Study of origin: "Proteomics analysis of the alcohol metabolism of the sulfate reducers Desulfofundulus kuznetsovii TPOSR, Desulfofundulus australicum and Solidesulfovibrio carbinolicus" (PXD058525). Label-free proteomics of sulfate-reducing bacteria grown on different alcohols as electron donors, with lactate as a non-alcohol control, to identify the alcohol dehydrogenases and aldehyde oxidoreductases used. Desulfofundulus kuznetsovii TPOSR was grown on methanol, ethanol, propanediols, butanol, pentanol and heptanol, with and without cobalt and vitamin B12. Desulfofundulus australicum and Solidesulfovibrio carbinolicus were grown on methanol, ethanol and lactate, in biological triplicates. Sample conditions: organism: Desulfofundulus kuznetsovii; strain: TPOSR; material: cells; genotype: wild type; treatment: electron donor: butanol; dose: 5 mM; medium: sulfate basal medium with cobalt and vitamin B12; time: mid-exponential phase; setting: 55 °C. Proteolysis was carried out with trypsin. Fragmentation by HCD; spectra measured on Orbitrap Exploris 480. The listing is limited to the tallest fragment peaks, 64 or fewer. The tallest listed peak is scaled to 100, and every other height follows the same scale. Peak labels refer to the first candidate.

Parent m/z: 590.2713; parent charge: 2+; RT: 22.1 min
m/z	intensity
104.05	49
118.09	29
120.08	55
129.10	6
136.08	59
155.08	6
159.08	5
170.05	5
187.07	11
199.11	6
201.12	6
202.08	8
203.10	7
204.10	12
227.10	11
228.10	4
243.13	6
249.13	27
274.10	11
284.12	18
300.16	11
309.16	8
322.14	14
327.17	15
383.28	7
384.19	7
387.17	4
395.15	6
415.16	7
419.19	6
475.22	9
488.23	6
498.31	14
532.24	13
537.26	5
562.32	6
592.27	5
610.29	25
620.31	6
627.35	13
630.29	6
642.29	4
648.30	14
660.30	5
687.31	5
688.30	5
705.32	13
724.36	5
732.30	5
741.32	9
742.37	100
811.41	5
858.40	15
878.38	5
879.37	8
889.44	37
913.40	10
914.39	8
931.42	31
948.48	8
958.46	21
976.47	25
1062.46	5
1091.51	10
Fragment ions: 104.05: imm M | 118.09: y1+ | 136.08: imm Y | 159.08: b2+ | 249.13: y2+ | 284.12: internal GPE | 309.16: internal PTQ-H2O | 322.14: b3+ | 327.17: internal PTQ | 384.19: internal PTQG | 415.16: internal GPEM | 419.19: b4+ | 475.22: y4+ | 532.24: y5+ | 610.29: internal PTQGPE | 620.31: a6+ | 630.29: b6-H2O+ | 642.29: y6-H2O+ | 648.30: b6+ | 660.30: y6+ | 687.31: b7-H2O+ | 705.32: b7+ | 858.40: y8+ | 913.40: b9-H2O+ | 914.39: b9-NH3+ | 931.42: b9+ | 1062.46: b10+
Proposed sequence: TGYPTQGPEMV
Estimated confidence: secure
Chemical formula: C51H78N12O18S; Mass error: +0.2 ppm; Explained intensity: 46%; Bond coverage: 8 of 10; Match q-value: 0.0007; Precursor neutral mass: 1178.528 Da; Specificity: one end was not made by the enzyme; Order not fixed by the main ion series: T1-G2, P8-E9